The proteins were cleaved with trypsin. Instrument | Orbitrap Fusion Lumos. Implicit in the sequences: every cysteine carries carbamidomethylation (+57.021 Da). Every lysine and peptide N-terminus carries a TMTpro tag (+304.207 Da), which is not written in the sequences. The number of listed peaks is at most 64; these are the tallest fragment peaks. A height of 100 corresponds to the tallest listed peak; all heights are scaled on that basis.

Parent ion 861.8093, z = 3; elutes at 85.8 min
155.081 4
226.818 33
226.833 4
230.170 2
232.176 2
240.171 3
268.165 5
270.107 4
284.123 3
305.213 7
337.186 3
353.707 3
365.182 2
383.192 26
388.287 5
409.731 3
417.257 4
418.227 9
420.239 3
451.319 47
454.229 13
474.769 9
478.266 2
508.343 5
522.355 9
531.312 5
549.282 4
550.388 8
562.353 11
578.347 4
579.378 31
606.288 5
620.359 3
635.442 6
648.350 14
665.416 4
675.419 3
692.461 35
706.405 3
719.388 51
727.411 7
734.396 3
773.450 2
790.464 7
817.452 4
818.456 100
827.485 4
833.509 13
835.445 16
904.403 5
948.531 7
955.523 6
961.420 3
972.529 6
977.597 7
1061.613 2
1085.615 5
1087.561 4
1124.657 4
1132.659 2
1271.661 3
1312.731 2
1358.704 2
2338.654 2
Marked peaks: 451.32 (y1 +K); 579.38 (y2 +Q); 692.46 (y3 +I); 977.60 (y6 +DGI); 1124.66 (y7 +F); 1312.73 (y9 +ST); 420.24 (b1 +S(fo)); 549.28 (b2 +E); 648.35 (b3 +V); 719.39 (b4 +A); 818.46 (b5 +V); 972.53 (b7 +PG); 1085.62 (b8 +I); 1358.70 (b11 +DAS); 562.35 (y2-NH3); 620.36 (a3); 790.46 (a5); 155.08 (internal-PG); 268.17 (internal-AVP); 383.19 (internal-PGID); 454.23 (internal-PGIDA); 305.21 (cleaved tag)
Peptide candidates: {"S(fo)EVAVPGIDASTFDGIIQK": 0.90}
Mods: formylation on S1; Formula: C103[13C]14H189N23[15N]4O37; Monoisotopic mass: 2582.4089 Da; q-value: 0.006; Observed mass: 2582.406 Da; Residues the ladder does not order: P6-G7, D9-A10, D14-I16